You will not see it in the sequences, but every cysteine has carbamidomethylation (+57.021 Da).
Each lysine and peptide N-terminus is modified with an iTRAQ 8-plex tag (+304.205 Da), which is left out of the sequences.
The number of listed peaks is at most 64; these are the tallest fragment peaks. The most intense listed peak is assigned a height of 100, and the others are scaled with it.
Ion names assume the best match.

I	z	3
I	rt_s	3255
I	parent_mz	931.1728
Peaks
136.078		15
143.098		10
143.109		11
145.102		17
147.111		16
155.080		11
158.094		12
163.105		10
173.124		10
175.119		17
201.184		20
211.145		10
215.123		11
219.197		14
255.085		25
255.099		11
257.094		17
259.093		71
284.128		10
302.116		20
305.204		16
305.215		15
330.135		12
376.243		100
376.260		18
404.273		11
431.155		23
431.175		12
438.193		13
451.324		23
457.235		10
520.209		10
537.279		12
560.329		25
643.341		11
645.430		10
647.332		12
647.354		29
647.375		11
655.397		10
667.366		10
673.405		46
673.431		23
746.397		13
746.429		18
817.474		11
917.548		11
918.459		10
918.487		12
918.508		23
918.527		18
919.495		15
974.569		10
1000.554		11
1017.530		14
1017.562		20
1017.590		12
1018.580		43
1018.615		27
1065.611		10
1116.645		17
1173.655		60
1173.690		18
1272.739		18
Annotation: 175.119 -> y1 +R, 647.354 -> y7, 746.429 -> y8 +V, 817.474 -> y9 +A, 918.508 -> y10 +T, 1017.562 -> y11 +V, 1116.645 -> y12 +V, 1173.655 -> y13 +G, 1272.739 -> y14 +V, 376.243 -> b1 +A, 560.329 -> b3 +PS, 673.431 -> b4 +L, 917.548 -> b6 +PF, 1018.580 -> b7 +T, 158.094 -> y1-NH3, 215.123 -> y4-NH3^2, 1000.554 -> y11-NH3, 655.397 -> b4-H2O, 645.430 -> a4, 305.215 -> cleaved tag
Putative IDs: {"APSLPFTPGM[+15.9949]EAVGVVTAVGSGLTGR": "confident"}
Theoretical neutral mass: 2790.4893 Da
Precursor mass error: +2.6 ppm
Share of listed intensity explained: 41%
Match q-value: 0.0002
Source protein: Probable quinone oxidoreductase (Ahy_B08g089706, A0A444XYM4)
Taxon: Arachis hypogaea
Precursor neutral mass: 2790.497 Da

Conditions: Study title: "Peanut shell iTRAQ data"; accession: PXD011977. The origin of the sample is Arachis hypogaea. Conditions of this sample: run type: fraction series; material: shell; extract: high-pH reversed-phase peptide fraction; itraq channels: mixed treatment conditions. The protease used was trypsin. The experiment used TripleTOF 5600 as its mass spectrometer.